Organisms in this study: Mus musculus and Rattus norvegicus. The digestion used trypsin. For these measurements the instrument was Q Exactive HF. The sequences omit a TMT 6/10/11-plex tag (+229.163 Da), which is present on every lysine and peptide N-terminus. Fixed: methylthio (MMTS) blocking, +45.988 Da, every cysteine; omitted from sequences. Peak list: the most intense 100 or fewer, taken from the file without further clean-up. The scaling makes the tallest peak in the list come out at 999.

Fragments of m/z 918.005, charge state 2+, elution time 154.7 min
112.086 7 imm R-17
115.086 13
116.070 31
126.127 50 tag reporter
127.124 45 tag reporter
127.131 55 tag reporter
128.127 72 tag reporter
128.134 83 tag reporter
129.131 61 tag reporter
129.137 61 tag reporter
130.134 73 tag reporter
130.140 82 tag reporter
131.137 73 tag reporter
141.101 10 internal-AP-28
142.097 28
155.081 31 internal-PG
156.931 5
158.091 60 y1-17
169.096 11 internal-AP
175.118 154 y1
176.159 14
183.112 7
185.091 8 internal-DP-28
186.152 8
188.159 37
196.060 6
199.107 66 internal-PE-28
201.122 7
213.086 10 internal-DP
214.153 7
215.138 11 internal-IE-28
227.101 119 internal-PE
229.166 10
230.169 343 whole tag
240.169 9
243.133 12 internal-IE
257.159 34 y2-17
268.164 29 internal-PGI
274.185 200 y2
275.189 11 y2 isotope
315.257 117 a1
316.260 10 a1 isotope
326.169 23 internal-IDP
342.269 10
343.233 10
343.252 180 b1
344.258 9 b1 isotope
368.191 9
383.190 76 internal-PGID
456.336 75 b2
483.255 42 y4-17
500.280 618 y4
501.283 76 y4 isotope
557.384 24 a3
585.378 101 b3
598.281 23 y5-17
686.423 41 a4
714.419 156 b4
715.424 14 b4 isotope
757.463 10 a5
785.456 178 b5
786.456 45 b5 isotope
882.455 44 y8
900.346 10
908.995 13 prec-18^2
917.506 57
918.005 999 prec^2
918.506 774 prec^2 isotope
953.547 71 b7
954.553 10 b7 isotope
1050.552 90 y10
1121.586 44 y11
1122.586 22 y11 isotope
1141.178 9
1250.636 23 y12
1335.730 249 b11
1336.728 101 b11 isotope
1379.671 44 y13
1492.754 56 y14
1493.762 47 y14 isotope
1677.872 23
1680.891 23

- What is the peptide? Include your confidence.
  IIEEAPAPGIDPEVR - very strong, 99%